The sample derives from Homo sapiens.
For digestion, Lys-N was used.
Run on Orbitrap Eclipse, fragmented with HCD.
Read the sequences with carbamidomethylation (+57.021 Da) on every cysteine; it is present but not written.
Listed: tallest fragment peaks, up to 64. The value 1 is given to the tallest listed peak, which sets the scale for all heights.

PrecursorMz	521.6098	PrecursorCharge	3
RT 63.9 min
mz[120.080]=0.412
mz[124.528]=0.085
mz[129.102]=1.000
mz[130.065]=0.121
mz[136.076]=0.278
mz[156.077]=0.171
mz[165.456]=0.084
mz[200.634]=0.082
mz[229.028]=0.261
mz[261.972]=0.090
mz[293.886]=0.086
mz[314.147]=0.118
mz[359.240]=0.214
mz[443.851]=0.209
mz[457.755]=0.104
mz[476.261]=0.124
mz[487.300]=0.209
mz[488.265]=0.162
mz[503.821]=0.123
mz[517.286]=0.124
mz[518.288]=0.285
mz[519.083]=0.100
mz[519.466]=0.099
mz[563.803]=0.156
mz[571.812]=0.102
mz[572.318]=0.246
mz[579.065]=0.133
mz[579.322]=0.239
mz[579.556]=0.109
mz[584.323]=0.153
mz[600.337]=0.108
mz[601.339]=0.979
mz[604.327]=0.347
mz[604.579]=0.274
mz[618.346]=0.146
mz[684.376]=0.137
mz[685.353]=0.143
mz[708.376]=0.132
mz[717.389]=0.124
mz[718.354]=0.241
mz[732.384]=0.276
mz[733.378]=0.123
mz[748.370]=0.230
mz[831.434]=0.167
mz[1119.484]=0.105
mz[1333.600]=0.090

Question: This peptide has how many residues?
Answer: 13 residues in total.

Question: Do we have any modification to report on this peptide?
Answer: Yes - oxidation on M4.

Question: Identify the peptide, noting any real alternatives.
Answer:
#1 KIQM[+15.9949]SNLMNQARL	0.99

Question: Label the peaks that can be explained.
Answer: 359.240 y3 | 487.300 y4 | 601.339 y5 | 732.384 y6 | 517.286 b4 | 718.354 b6 | 831.434 b7 | 584.323 y5-NH3 | 314.147 internal NQA

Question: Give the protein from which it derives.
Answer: V-type proton ATPase subunit E 1 (ATP6V1E1, P36543), residues 69 to 81.

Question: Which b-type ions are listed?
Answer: b4, b6 and b7.

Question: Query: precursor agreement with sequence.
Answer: Theoretical m/z = 521.6096, thus error = +0.4 ppm.

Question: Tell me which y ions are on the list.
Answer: y3, y4, y5 and y6.